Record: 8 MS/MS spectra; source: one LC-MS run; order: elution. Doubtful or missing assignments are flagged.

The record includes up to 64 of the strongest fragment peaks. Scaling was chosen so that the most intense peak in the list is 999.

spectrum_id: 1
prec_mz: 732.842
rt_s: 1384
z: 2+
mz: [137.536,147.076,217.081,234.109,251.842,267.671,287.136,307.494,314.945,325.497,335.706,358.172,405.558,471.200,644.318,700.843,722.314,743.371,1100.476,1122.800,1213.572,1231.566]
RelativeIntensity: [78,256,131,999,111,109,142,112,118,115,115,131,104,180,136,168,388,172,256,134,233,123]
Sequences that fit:
- ASQATGGAVGC(+57.02)GTISQ (confidence 90%)
Calculated monoisotopic mass: 1463.6675 Da
Share of listed intensity explained: 66%
Backbone bonds with an ion: 5 of 15
Identified fragments:
234.109,y(2)
722.314,y(7)
1100.476,b(13)-H2O
147.076,y(1)
1213.572,b(14)-H2O
743.371,b(9)
287.136,b(3)
358.172,b(4)
217.081,y(2)-NH3
1231.566,b(14)

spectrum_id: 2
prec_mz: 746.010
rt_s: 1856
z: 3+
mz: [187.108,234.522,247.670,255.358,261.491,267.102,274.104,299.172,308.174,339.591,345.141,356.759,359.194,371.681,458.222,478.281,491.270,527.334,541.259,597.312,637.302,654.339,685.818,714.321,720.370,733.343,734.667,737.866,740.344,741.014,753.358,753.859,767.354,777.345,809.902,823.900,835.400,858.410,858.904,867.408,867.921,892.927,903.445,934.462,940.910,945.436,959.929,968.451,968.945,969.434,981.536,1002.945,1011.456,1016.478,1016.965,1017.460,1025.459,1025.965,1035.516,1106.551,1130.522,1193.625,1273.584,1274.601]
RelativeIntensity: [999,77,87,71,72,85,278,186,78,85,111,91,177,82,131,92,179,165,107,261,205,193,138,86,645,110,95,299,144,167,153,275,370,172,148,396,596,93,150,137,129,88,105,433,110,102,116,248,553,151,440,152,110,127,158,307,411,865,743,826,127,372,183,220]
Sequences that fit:
- LGHGIGLDEHEDPYLSSDNPA (confidence 90%)
Calculated monoisotopic mass: 2235.0080 Da
Share of listed intensity explained: 36%
Backbone bonds with an ion: 9 of 20
Identified fragments:
187.108,y(2)
1025.965,b(19)²⁺ iso1
968.945,b(18)²⁺ iso1
1025.459,b(19)²⁺
823.900,b(15)²⁺
767.354,b(14)²⁺
1017.460,b(19)-NH3²⁺ iso1
968.451,b(18)²⁺
637.302,b(12)²⁺
1273.584,b(12)
1016.965,b(19)-NH3²⁺
740.344,precursor-NH3³⁺
685.818,b(13)²⁺
867.408,b(16)²⁺
945.436,y(9)-H2O
858.410,b(16)-H2O²⁺
478.281,b(5)
308.174,b(3)

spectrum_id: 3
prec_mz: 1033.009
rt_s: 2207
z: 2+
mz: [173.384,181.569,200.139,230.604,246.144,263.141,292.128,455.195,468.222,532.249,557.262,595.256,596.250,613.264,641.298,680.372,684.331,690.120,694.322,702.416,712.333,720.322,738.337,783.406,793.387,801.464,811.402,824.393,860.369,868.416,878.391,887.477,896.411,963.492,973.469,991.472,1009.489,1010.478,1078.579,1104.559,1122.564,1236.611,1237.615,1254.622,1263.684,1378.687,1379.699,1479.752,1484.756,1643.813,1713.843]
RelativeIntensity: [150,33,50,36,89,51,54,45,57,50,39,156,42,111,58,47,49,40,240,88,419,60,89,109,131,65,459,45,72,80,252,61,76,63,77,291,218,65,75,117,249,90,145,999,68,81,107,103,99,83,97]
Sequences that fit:
- VSYYQAVPTSTTSYGTIIN (confidence 90%)
Calculated monoisotopic mass: 2064.0052 Da
Share of listed intensity explained: 53%
Backbone bonds with an ion: 6 of 18
Identified fragments:
1254.622,y(12)
811.402,b(7)
712.333,b(6)
991.472,b(9)-H2O
694.322,b(6)-H2O
1009.489,b(9)
1237.615,y(12)-NH3
793.387,b(7)-H2O
783.406,a(7)
1236.611,y(12)-H2O
246.144,y(2)
641.298,b(5)
292.128,int. YQ
680.372,y(6)
455.195,int. YYQ

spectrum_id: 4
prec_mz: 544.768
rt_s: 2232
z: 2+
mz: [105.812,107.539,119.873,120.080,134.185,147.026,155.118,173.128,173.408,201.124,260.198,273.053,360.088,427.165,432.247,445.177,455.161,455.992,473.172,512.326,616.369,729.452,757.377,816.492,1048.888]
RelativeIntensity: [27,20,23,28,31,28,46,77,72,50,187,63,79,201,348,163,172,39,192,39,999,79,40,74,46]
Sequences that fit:
- C(+39.99)ESIAIGDLK (confidence 75%)
Identified fragments:
616.369,y(6)
432.247,y(4)
473.172,b(4)
260.198,y(2)
455.161,b(4)-H2O
445.177,a(4)
360.088,b(3)
729.452,y(7)
173.128,int. SI-CO
816.492,y(8)
273.053,b(2)
201.124,int. SI

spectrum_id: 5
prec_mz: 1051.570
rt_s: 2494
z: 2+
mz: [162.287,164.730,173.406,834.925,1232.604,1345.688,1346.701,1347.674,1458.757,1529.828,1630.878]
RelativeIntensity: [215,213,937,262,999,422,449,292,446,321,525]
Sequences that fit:
- GSLTLTALLSEAEKDEIVGR (confidence 90%)
Calculated monoisotopic mass: 2101.1267 Da
Share of listed intensity explained: 62%
Backbone bonds with an ion: 5 of 19
Identified fragments:
1232.604,y(11)
1630.878,y(15)
1346.701,y(12) iso1
1458.757,y(13)
1345.688,y(12)
1529.828,b(15)

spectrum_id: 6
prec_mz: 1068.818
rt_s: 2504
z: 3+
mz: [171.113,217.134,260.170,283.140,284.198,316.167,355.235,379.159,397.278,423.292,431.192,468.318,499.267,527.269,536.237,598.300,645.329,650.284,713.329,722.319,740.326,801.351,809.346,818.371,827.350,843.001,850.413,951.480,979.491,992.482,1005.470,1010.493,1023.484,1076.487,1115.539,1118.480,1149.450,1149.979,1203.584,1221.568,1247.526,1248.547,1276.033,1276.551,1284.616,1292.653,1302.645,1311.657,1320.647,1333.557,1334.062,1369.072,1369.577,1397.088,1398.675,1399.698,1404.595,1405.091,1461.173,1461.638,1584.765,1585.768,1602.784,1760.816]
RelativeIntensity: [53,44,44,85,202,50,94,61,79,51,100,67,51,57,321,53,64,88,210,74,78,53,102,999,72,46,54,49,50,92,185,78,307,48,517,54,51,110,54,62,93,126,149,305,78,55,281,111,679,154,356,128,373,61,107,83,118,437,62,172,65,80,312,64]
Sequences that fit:
- GIILAAN(+0.98)GPVFSAGHDFSEMAGQDYAYMDR (confidence 90%)
Calculated monoisotopic mass: 3203.4328 Da
Share of listed intensity explained: 19%
Backbone bonds with an ion: 8 of 29
Identified fragments:
1369.577,y(25)²⁺ iso1
1334.062,y(24)²⁺ iso1
284.198,b(3)
1333.557,y(24)²⁺
1276.033,y(23)²⁺
1369.072,y(25)²⁺
1404.595,y(26)²⁺
1247.526,y(22)²⁺
397.278,b(4)
468.318,b(5)
171.113,b(2)
1149.450,y(20)²⁺

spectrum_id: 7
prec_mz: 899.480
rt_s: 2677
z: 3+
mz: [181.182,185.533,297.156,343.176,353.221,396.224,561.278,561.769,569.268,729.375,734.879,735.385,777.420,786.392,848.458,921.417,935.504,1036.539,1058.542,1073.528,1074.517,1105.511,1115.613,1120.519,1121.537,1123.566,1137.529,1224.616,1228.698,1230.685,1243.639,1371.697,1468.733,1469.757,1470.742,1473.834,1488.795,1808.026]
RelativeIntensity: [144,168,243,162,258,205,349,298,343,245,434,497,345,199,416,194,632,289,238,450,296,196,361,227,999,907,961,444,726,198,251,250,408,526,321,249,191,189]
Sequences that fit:
- VKPSLSQFVELPFTSTSAEFNVLR (confidence 90%)
Calculated monoisotopic mass: 2695.4221 Da
Share of listed intensity explained: 41%
Backbone bonds with an ion: 9 of 23
Identified fragments:
1123.566,y(10)
1228.698,b(11)
935.504,y(8)
735.385,y(13)²⁺ iso1
1224.616,y(11)
734.879,y(13)²⁺
848.458,y(7)
1468.733,y(13)
1115.613,b(10)
777.420,y(6)
1036.539,y(9)
1371.697,y(12)

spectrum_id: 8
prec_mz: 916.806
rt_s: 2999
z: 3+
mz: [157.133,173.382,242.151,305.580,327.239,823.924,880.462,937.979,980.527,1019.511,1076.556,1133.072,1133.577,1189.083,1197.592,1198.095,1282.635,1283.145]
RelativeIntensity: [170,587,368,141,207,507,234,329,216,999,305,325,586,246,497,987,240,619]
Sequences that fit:
- ALGIENLYDISAMTYLHQ(+0.98)LNQALR (confidence 35%)
- ALGIENLYDISAMTYLHQLNQ(+0.98)ALR (confidence 30%)
- ALGIENLYDISAMTYLHQLN(+0.98)QALR (confidence 20%)
Identified fragments (first sequence):
1019.511,y(17)²⁺
1198.095,y(20)²⁺ iso1
1283.145,y(22)²⁺ iso1
1133.577,y(19)²⁺ iso1
823.924,y(14)²⁺
1197.592,y(20)²⁺
242.151,b(3)
937.979,y(16)²⁺
1133.072,y(19)²⁺
1189.083,y(20)-NH3²⁺
1282.635,y(22)²⁺
880.462,y(15)²⁺
980.527,y(8)
157.133,a(2)

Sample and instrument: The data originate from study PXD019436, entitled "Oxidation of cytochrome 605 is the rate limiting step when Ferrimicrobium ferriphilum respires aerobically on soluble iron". Taxonomy: Ferrimicrobium acidiphilum DSM 19497. The study asks which respiratory proteins let the acidophilic actinobacterium Ferrimicrobium acidiphilum oxidise extracellular ferrous iron, combining in situ absorbance kinetics on intact cells with genomic and proteomic analysis. For the proteome, a single cell pellet was digested and fractionated offline into 12 fractions, each analysed by LC-MS/MS. Sample details: strain: DSM 19497; material: cells. The digesting enzyme was trypsin. Mass spectrometer: Orbitrap Fusion. Fragmentation method: HCD.